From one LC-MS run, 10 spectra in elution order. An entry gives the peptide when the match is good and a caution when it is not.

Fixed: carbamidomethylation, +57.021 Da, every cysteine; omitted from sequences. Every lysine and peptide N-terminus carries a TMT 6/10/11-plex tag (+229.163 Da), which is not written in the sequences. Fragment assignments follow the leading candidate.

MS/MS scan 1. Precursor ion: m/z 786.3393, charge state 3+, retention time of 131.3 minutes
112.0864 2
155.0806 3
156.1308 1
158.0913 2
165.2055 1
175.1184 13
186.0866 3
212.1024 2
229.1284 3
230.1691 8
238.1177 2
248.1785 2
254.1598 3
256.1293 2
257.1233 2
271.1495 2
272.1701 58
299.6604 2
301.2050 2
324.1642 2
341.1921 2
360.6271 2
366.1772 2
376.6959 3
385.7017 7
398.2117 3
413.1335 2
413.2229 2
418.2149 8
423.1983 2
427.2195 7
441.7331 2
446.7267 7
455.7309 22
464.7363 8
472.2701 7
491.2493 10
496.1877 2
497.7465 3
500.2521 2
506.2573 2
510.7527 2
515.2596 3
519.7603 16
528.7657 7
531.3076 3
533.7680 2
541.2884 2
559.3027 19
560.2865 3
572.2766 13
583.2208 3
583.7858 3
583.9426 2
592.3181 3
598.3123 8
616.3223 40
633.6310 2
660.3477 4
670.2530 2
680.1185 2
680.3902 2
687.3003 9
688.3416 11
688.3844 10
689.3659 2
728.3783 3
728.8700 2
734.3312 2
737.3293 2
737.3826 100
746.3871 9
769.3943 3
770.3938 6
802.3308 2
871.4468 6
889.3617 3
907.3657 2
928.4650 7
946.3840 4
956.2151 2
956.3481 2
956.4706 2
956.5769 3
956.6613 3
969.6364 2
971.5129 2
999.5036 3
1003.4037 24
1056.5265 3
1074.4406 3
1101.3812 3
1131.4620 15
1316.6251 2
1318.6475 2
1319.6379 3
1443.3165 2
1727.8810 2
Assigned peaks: 175.1184 y_1+, 272.1701 y_2+, 496.1877 y_4+, 583.2208 y_5+, 670.2530 y_6+, 1101.3812 y_11+, 301.2050 b_1+, 472.2701 b_4+, 559.3027 b_5+, 616.3223 b_6+, 770.3938 b_8+, 871.4468 b_9+, 928.4650 b_10+, 999.5036 b_11+, 1056.5265 b_12+, 158.0913 y_1-NH3+, 254.1598 y_2-H2O+, 341.1921 y_3-H3PO4+, 398.2117 y_4-H3PO4+, 572.2766 y_6-H3PO4+, 687.3003 y_7-H3PO4+, 802.3308 y_8-H3PO4+, 889.3617 y_9-H3PO4+, 946.3840 y_10-H3PO4+, 1003.4037 y_11-H3PO4+, 1074.4406 y_12-H3PO4+, 1131.4620 y_13-H3PO4+, 541.2884 b_5-H2O+, 598.3123 b_6-H2O+, 531.3076 a_5+, 971.5129 a_11+, 155.0806 internal GP, 186.0866 internal GAG, 212.1024 internal GPG, 238.1177 internal PGT-H2O, 256.1293 internal PGT, 257.1233 internal GAGA, 112.0864 R-NH3 immonium, 230.1691 cleaved tag
Peptide: AGGGSGPGTGAGAGAGGSDDSSGS(ph)PR as its M+1 isotope (prob. 99%)

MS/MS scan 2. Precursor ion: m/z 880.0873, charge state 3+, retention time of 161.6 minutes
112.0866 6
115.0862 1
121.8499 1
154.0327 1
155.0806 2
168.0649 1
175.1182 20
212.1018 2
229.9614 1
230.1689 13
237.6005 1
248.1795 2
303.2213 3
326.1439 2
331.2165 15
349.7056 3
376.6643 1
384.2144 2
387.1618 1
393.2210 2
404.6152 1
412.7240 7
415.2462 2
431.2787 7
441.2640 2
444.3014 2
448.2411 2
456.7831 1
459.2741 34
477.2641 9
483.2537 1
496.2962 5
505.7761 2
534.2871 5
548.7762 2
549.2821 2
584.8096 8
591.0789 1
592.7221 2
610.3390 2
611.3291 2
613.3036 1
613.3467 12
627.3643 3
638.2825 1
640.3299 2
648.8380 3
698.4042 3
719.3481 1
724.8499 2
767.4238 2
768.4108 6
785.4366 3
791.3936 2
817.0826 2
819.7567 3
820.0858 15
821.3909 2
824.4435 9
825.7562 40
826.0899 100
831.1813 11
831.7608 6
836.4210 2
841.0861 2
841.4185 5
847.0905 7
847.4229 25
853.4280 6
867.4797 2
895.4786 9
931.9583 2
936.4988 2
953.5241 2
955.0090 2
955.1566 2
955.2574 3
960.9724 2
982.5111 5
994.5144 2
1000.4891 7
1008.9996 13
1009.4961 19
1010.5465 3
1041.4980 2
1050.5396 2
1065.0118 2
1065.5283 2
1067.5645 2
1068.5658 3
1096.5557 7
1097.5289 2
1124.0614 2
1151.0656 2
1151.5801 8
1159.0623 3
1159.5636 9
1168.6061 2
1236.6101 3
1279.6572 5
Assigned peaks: 175.1182 y_1+, 444.3014 y_3+, 331.2165 b_1+, 459.2741 b_2+, 613.3467 b_4+, 767.4238 b_6+, 824.4435 b_7+, 895.4786 b_8+, 982.5111 b_9+, 1096.5557 b_11+, 627.3643 y_6-H3PO4+, 698.4042 y_7-H3PO4+, 349.7056 y_7-H3PO4++, 785.4366 y_8-H3PO4+, 393.2210 y_8-H3PO4++, 953.5241 y_10-H3PO4+, 477.2641 y_10-H3PO4++, 1010.5465 y_11-H3PO4+, 505.7761 y_11-H3PO4++, 1067.5645 y_12-H3PO4+, 534.2871 y_12-H3PO4++, 1168.6061 y_13-H3PO4+, 584.8096 y_13-H3PO4++, 648.8380 y_15-H3PO4++, 441.2640 b_2-H2O+, 1236.6101 b_13-CH4SO+, 303.2213 a_1+, 431.2787 a_2+, 867.4797 a_8+, 1068.5658 a_11+, 847.0905 prec-H3PO4+++, 212.1018 internal GPG, 112.0866 R-NH3 immonium, 230.1689 cleaved tag, 847.4229 prec-H3PO4+++ M+1
Peptide: TQPGPGGASGGM(ox)GATGGPASAGGS(ph)LRR as its M+1 isotope (prob. 95%)

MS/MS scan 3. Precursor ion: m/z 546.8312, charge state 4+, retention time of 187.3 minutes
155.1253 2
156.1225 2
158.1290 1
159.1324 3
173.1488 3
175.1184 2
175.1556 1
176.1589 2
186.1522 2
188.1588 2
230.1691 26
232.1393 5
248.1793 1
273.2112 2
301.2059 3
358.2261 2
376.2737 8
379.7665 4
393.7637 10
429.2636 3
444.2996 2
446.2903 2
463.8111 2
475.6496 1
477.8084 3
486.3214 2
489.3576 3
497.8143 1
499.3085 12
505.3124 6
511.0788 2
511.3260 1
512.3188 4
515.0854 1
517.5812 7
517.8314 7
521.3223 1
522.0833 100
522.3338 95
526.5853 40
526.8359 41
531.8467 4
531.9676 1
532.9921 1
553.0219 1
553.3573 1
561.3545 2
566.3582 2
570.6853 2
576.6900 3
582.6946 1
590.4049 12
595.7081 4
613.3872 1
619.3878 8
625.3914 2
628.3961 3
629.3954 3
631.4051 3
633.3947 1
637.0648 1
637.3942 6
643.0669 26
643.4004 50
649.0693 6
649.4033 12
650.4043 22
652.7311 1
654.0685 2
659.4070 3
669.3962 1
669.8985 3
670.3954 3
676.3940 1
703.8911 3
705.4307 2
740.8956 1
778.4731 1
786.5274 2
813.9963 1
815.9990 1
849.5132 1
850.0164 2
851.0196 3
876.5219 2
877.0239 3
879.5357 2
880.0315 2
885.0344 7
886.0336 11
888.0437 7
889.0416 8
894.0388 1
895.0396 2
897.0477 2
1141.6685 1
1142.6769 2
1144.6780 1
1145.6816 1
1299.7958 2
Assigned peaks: 376.2737 y_1+, 489.3576 y_2+, 590.4049 y_3+, 705.4307 y_4+, 531.8467 y_5++, 301.2059 b_1+, 358.2261 b_2+, 429.2636 b_3+, 786.5274 b_4+, 393.7637 b_4++, 477.8084 b_6++, 531.9676 b_9+++, 566.3582 y_6-H3PO4++, 1299.7958 y_8-H3PO4+, 650.4043 y_8-H3PO4++, 512.3188 b_7-H3PO4++, 273.2112 a_1+, 522.0833 prec-H3PO4++++, 486.3214 internal GAK, 230.1691 cleaved tag, 522.3338 prec-H3PO4++++ M+1
Peptide: AGAKPAS(ph)KDTLK as its M+1 isotope (prob. 99%)

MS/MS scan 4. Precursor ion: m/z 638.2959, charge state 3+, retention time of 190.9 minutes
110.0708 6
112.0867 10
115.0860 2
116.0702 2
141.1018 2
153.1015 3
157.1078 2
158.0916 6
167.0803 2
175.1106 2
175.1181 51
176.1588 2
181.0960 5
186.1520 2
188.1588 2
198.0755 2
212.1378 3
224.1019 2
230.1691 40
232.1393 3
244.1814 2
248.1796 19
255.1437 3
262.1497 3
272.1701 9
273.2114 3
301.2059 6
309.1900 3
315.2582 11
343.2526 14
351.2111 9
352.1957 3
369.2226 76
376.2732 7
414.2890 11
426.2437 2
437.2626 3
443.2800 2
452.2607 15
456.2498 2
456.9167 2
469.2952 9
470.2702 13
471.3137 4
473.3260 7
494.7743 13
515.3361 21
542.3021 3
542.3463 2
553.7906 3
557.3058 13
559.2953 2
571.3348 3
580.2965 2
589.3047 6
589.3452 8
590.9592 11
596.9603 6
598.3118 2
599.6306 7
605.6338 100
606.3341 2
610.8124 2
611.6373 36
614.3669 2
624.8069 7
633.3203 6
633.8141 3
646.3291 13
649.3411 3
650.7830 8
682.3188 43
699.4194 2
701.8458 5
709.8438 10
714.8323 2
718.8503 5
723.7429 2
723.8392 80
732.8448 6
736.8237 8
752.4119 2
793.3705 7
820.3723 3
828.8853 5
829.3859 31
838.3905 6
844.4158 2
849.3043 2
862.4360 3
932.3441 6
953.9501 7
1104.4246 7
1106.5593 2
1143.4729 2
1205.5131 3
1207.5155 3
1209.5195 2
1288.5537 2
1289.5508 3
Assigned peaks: 175.1181 y_1+, 262.1497 y_2+, 589.3047 y_7+, 646.3291 y_8+, 343.2526 b_1+, 414.2890 b_2+, 542.3463 b_4+, 1209.5195 b_11+, 157.1078 y_1-H2O+, 158.0916 y_1-NH3+, 315.2582 a_1+, 112.0867 R-NH3 immonium, 230.1691 cleaved tag
Peptide: LAAGAGGT(ph)EDGGGGGGGVSR as its M+1 isotope (prob. 25%)

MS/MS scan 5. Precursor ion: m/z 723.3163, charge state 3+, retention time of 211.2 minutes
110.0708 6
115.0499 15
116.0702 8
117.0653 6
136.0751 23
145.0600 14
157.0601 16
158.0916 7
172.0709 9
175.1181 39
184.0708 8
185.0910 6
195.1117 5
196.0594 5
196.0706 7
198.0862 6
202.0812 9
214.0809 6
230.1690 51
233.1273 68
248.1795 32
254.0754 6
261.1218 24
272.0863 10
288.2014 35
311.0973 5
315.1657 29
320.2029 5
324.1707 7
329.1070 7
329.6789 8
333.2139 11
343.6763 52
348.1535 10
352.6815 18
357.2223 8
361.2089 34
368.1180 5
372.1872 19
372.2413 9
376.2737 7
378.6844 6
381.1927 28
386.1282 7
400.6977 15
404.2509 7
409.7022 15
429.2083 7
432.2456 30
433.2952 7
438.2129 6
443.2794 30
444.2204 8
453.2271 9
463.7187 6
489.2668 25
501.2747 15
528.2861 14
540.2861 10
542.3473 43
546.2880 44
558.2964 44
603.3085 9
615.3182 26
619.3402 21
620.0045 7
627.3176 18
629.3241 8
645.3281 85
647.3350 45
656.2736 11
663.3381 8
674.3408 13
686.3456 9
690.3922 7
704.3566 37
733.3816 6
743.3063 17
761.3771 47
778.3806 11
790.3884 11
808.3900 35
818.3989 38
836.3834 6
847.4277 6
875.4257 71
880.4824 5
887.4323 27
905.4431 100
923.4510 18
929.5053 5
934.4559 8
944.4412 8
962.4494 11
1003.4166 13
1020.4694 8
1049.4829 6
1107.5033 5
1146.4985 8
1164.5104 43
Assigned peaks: 175.1181 y_1+, 288.2014 y_2+, 656.2736 y_6+, 743.3063 y_7+, 1003.4166 y_9+, 361.2089 b_1+, 432.2456 b_2+, 489.2668 b_3+, 546.2880 b_4+, 647.3350 b_5+, 704.3566 b_6+, 761.3771 b_7+, 818.3989 b_8+, 875.4257 b_9+, 962.4494 b_10+, 1049.4829 b_11+, 1164.5104 b_12+, 158.0916 y_1-NH3+, 357.2223 y_3-H3PO4+, 501.2747 y_5-H3PO4+, 558.2964 y_6-H3PO4+, 645.3281 y_7-H3PO4+, 808.3900 y_8-H3PO4+, 905.4431 y_9-H3PO4+, 453.2271 y_9-H3PO4++, 1020.4694 y_10-H3PO4+, 1107.5033 y_11-H3PO4+, 629.3241 b_5-H2O+, 686.3456 b_6-H2O+, 944.4412 b_10-H2O+, 1146.4985 b_12-H2O+, 333.2139 a_1+, 404.2509 a_2+, 619.3402 a_5+, 733.3816 a_7+, 847.4277 a_9+, 934.4559 a_10+, 115.0499 internal GG, 117.0653 internal GS-CO, 145.0600 internal GS, 172.0709 internal GGG, 184.0708 internal GGS-H2O, 202.0812 internal GGS, 233.1273 internal PY-CO, 261.1218 internal PY, 348.1535 internal PYS, 368.1180 internal SS(ph)L, 136.0751 Y immonium, 230.1690 cleaved tag
Peptide: MAGGTGGGGSSDPYSGGSS(ph)LR as its M+1 isotope (prob. 95%) or MAGGTGGGGSSDPYSGGS(ph)SLR as its M+1 isotope (prob. 5%)
These differ only in where the modification sits.

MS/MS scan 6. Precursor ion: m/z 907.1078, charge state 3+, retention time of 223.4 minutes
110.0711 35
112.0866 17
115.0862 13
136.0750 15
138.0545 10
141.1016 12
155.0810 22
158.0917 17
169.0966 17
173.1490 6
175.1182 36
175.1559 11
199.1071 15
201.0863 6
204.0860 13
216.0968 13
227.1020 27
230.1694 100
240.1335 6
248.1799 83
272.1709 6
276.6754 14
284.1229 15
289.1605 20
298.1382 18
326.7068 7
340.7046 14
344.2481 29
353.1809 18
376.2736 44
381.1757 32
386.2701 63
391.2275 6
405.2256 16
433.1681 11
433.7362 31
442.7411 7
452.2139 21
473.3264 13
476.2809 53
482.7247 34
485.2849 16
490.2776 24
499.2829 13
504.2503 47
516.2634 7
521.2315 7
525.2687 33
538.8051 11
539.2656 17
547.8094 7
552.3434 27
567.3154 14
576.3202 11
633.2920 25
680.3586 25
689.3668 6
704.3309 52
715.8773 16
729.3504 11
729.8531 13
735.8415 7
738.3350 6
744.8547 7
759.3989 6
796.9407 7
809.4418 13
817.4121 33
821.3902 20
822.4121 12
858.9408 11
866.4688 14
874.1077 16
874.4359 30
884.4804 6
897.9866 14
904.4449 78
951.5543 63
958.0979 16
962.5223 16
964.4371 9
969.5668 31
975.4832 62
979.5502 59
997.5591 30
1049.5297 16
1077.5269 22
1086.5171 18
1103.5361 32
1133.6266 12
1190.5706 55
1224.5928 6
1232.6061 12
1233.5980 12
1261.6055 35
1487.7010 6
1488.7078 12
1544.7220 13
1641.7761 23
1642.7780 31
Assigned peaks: 175.1182 y_1+, 289.1605 y_3+, 504.2503 y_5+, 633.2920 y_6+, 704.3309 y_7+, 817.4121 y_8+, 904.4449 y_9+, 975.4832 y_10+, 1103.5361 y_11+, 1190.5706 y_12+, 1261.6055 y_13+, 1487.7010 y_15+, 1544.7220 y_16+, 1641.7761 y_17+, 821.3902 y_17++, 386.2701 b_1+, 964.4371 b_6+, 482.7247 b_6++, 1077.5269 b_7+, 539.2656 b_7++, 729.3504 b_11++, 158.0917 y_1-NH3+, 1086.5171 y_11-NH3+, 735.8415 y_15-NH3++, 552.3434 b_3-H3PO4+, 276.6754 b_3-H3PO4++, 340.7046 b_4-H3PO4++, 381.1757 b_4-NH3++, 809.4418 b_5-H3PO4+, 405.2256 b_5-H3PO4++, 866.4688 b_6-H3PO4+, 433.7362 b_6-H3PO4++, 979.5502 b_7-H3PO4+, 490.2776 b_7-H3PO4++, 538.8051 b_8-H3PO4++, 1133.6266 b_9-H3PO4+, 567.3154 b_9-H3PO4++, 680.3586 b_11-H3PO4++, 715.8773 b_12-H3PO4++, 759.3989 b_13-H3PO4++, 858.9408 b_15-H3PO4++, 1049.5297 a_7+, 874.1077 prec-H3PO4+++, 155.0810 internal PG, 199.1071 internal PE-CO, 201.0863 internal EA, 216.0968 internal SQ, 227.1020 internal PE, 284.1229 internal GPE, 298.1382 internal PEA, 452.2139 internal PGPEA, 112.0866 R-NH3 immonium, 230.1694 cleaved tag, 729.8531 b_11++ M+1, 874.4359 prec-H3PO4+++ M+1, 1488.7078 y_15+ M+1, 1642.7780 y_17+ M+1
Peptide: RPS(ph)QEGLPGPEASQASLAESQGGR as its M+1 isotope (prob. 99%)

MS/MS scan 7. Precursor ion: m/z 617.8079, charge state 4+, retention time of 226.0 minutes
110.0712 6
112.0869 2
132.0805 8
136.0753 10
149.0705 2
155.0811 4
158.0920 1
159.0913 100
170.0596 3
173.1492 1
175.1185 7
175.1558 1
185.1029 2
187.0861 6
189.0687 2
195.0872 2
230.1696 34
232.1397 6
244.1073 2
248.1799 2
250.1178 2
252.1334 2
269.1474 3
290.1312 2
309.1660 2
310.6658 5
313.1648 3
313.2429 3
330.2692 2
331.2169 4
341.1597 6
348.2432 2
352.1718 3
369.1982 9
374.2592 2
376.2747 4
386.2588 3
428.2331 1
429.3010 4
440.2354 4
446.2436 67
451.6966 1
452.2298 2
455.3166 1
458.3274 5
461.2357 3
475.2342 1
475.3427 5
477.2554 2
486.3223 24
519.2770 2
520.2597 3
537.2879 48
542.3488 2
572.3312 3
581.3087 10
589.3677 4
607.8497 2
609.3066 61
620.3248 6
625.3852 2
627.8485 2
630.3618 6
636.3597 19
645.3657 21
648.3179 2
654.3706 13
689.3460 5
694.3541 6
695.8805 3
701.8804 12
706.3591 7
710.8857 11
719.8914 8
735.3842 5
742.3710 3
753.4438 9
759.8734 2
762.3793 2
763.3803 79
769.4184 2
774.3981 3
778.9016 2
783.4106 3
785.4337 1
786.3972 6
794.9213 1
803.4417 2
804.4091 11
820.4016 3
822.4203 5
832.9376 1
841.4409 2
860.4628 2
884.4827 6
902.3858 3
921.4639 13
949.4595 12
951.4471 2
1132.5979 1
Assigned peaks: 175.1185 y_1+, 232.1397 y_2+, 369.1982 y_3+, 185.1029 y_3++, 440.2354 y_4+, 537.2879 y_5+, 269.1474 y_5++, 902.3858 y_8+, 451.6966 y_8++, 694.3541 y_11++, 759.8734 y_12++, 331.2169 b_1+, 446.2436 b_2+, 609.3066 b_3+, 706.3591 b_4+, 763.3803 b_5+, 949.4595 b_6+, 783.4106 b_10++, 158.0920 y_1-NH3+, 352.1718 y_3-NH3+, 520.2597 y_5-NH3+, 620.3248 y_6-H3PO4+, 310.6658 y_6-H3PO4++, 804.4091 y_8-H3PO4+, 645.3657 y_11-H3PO4++, 710.8857 y_12-H3PO4++, 428.2331 b_2-H2O+, 774.3981 b_10-H2O++, 581.3087 a_3+, 735.3842 a_5+, 921.4639 a_6+, 155.0811 internal PG, 189.0687 internal MG, 195.0872 internal HG, 244.1073 internal GW, 341.1597 internal PGW, 429.3010 internal AK, 455.3166 internal KP, 486.3223 internal GAK, 542.3488 internal KPS, 110.0712 H immonium, 112.0869 R-NH3 immonium, 136.0753 Y immonium, 159.0913 W immonium, 230.1696 cleaved tag
Peptide: TDYPGWMGAKPST(ph)PAHGR as its M+1 isotope (prob. 98%)

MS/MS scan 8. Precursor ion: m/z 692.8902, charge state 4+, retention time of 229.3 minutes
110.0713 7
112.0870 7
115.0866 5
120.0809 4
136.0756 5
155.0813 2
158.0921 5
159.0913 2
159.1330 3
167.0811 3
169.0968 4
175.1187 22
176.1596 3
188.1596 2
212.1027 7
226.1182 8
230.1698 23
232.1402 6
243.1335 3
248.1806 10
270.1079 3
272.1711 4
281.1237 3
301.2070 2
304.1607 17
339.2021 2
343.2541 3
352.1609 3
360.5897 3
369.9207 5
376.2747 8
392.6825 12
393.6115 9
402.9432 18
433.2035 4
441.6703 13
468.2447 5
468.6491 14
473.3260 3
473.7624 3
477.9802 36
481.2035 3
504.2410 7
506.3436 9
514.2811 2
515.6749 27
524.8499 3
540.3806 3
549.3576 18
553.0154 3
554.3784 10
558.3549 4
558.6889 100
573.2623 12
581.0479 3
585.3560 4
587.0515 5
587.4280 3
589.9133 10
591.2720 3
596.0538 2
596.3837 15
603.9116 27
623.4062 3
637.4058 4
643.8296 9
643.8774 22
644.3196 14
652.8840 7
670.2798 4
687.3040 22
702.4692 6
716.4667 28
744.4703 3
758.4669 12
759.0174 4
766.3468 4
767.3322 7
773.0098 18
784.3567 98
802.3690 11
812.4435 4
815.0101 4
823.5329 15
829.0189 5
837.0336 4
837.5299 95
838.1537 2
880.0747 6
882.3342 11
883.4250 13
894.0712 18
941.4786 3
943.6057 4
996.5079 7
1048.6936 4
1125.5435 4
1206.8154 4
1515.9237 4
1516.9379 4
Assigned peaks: 175.1187 y_1+, 304.1607 y_2+, 433.2035 y_3+, 504.2410 y_4+, 882.3342 y_7+, 441.6703 y_7++, 587.4280 b_1+, 554.3784 b_3++, 369.9207 b_3+++, 1206.8154 b_4+, 603.9116 b_4++, 402.9432 b_4+++, 716.4667 b_6++, 477.9802 b_6+++, 773.0098 b_7++, 515.6749 b_7+++, 837.5299 b_8++, 558.6889 b_8+++, 894.0712 b_9++, 596.3837 b_9+++, 943.6057 b_10++, 158.0921 y_1-NH3+, 573.2623 y_5-H3PO4+, 687.3040 y_6-H3PO4+, 784.3567 y_7-H3PO4+, 392.6825 y_7-H3PO4++, 883.4250 y_8-H3PO4+, 996.5079 y_9-H3PO4+, 1125.5435 y_10-H3PO4+, 829.0189 b_8-NH3++, 212.1027 internal PN, 226.1182 internal PQ, 243.1335 internal LE, 339.2021 internal PQL, 468.2447 internal PQLE, 112.0870 R-NH3 immonium, 136.0756 Y immonium, 230.1698 cleaved tag
Peptide: KYKVPQLEIVPNS(ph)AEER as its M+1 isotope (prob. 99%)

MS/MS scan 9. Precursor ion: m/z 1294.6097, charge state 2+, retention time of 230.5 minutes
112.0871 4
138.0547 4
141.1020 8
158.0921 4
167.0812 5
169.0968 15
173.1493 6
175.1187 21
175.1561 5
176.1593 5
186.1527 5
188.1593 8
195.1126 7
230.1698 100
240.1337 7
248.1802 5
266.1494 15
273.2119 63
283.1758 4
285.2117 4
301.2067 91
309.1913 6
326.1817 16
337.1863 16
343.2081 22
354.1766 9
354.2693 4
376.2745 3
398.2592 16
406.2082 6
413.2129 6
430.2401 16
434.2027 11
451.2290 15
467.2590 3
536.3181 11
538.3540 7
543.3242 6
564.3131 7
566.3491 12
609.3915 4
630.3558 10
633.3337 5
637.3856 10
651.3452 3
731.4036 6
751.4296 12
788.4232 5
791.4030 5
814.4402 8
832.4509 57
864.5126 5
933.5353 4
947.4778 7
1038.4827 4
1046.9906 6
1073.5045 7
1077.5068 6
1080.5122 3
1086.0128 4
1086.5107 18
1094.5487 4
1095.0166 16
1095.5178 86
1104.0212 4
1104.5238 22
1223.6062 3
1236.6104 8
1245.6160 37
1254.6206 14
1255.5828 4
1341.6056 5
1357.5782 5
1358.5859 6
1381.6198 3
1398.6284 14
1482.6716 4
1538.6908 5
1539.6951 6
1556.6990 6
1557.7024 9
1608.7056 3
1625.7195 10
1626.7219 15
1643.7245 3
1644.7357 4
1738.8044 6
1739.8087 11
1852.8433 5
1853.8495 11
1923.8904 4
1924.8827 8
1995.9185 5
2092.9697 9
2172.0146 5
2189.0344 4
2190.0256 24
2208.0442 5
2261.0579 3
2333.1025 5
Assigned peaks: 175.1187 y_1+, 343.2081 y_3+, 430.2401 y_4+, 543.3242 y_5+, 630.3558 y_6+, 731.4036 y_7+, 832.4509 y_8+, 947.4778 y_9+, 1094.5487 y_10+, 1341.6056 y_12+, 1398.6284 y_13+, 1556.6990 y_15+, 301.2067 b_1+, 398.2592 b_2+, 566.3491 b_4+, 637.3856 b_5+, 751.4296 b_6+, 864.5126 b_7+, 158.0921 y_1-NH3+, 326.1817 y_3-NH3+, 413.2129 y_4-NH3+, 814.4402 y_8-H2O+, 1538.6908 y_15-H2O+, 1625.7195 y_16-H3PO4+, 1738.8044 y_17-H3PO4+, 1852.8433 y_18-H3PO4+, 1923.8904 y_19-H3PO4+, 2189.0344 y_22-H3PO4+, 1095.0166 y_22-H3PO4++, 933.5353 b_8-H3PO4+, 273.2119 a_1+, 538.3540 a_4+, 609.3915 a_5+, 141.1020 internal PA-CO, 169.0968 internal PA, 195.1126 internal PP, 240.1337 internal PAA, 266.1494 internal PPA, 337.1863 internal PPAA, 354.1766 internal PAAN, 451.2290 internal PPAAN, 467.2590 internal PAANL, 564.3131 internal PPAANL, 112.0871 R-NH3 immonium, 230.1698 cleaved tag, 1095.5178 y_22-H3PO4++ M+1, 1539.6951 y_15-H2O+ M+1, 1557.7024 y_15+ M+1, 1626.7219 y_16-H3PO4+ M+1, 1739.8087 y_17-H3PO4+ M+1, 1853.8495 y_18-H3PO4+ M+1, 1924.8827 y_19-H3PO4+ M+1, 2190.0256 y_22-H3PO4+ M+1
Peptide: APPAANLS(ph)GTGSCFDTTSLSPAR as its M+1 isotope (prob. 95%)

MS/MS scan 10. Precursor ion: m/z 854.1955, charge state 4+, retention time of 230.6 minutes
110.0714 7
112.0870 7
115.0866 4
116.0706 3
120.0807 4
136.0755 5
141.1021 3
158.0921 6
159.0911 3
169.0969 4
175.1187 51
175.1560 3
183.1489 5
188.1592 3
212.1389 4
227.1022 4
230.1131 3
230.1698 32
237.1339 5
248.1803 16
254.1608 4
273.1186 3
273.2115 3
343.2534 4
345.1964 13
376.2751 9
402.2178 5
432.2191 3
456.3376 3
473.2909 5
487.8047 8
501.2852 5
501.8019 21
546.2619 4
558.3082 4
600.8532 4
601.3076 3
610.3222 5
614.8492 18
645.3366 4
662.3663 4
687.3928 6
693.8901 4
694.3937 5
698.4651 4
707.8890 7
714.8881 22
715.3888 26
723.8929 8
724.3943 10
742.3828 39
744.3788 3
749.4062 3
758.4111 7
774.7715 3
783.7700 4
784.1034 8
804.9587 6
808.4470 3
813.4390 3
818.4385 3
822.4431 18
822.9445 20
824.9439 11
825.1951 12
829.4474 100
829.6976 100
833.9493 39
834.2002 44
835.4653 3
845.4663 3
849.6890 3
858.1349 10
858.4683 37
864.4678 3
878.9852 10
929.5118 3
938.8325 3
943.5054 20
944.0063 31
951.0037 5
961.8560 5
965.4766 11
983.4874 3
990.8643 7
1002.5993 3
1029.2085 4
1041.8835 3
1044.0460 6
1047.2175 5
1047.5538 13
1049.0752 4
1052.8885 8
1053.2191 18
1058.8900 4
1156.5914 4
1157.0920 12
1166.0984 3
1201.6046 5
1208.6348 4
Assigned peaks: 175.1187 y_1+, 432.2191 y_4+, 546.2619 y_5+, 742.3828 y_7+, 345.1964 b_1+, 402.2178 b_2+, 501.2852 b_3+, 558.3082 b_4+, 645.3366 b_5+, 1002.5993 b_6+, 501.8019 b_6++, 614.8492 b_8++, 707.8890 b_9++, 758.4111 b_10++, 822.4431 b_11++, 878.9852 b_12++, 943.5054 b_13++, 783.7700 b_17+++, 158.0921 y_1-NH3+, 273.1186 y_2-NH3+, 965.4766 y_10-H3PO4+, 714.8881 y_14-H3PO4++, 1156.5914 y_21-H3PO4++, 749.4062 b_10-H2O++, 813.4390 b_11-H2O++, 473.2909 a_3+, 112.0870 R-NH3 immonium, 159.0911 W immonium, 230.1698 cleaved tag, 715.3888 y_14-H3PO4++ M+1, 784.1034 b_17+++ M+1, 822.9445 b_11++ M+1, 944.0063 b_13++ M+1, 1157.0920 y_21-H3PO4++ M+1
Peptide: DGVGSKPEWTQLEPLPRPGS(ph)PVNAADR as its M+2 isotope (prob. 99%)

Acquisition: Organism of origin: Chlamydomonas reinhardtii. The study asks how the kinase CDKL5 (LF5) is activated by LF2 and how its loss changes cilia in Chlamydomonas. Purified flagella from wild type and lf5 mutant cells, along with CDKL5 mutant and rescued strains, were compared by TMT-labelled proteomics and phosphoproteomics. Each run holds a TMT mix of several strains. Proteolysis was carried out with trypsin. The fragmentation method was HCD.